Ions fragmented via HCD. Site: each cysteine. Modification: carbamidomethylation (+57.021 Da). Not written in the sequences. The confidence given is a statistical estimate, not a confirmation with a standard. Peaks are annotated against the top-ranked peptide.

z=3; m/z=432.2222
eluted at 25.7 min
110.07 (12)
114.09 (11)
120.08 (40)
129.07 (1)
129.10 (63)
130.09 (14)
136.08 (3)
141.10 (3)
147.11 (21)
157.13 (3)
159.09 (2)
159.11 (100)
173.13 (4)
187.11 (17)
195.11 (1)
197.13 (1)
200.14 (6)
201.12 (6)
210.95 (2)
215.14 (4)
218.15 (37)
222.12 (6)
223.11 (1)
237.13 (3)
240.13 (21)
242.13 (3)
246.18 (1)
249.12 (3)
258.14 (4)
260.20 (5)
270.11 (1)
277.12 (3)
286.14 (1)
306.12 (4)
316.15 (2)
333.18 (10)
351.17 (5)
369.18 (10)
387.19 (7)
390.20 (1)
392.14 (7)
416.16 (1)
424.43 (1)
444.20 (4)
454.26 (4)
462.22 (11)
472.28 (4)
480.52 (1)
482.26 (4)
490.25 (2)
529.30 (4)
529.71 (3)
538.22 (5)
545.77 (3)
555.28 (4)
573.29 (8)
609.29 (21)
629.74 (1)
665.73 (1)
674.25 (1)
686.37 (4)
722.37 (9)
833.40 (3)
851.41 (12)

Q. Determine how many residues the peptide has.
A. It contains 11 residues.

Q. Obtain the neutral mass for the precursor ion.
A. Mass (neutral) 1293.645 Da, computed as (m/z − 1.00728) × 3.

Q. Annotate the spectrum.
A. 147.11 (y1), 218.15 (y2), 333.18 (y3), 462.22 (y4), 609.29 (y5), 722.37 (y6), 851.41 (y7), 490.25 (y8++), 187.11 (b2), 316.15 (b3), 573.29 (b5), 686.37 (b6), 129.10 (y1-H2O), 130.09 (y1-NH3), 200.14 (y2-H2O), 201.12 (y2-NH3), 444.20 (y4-H2O), 833.40 (y7-H2O), 545.77 (y9-H2O++), 555.28 (b5-H2O), 159.11 (a2), 240.13 (internal EK-H2O), 249.12 (internal FE-CO), 258.14 (internal EK), 277.12 (internal FE), 369.18 (internal EKE-H2O), 387.19 (internal EKE), 390.20 (internal EIF), 392.14 (internal FED), 120.08 (F immonium)

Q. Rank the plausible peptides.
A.
* SVEKEIFEDAK, probability 99%

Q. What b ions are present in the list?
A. b2, b3, b5 and b6.

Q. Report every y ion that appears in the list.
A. y1, y2, y3, y4, y5, y6, y7 and y8.

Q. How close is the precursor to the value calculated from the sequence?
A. The error is -0.4 ppm relative to the theoretical m/z of 432.2224.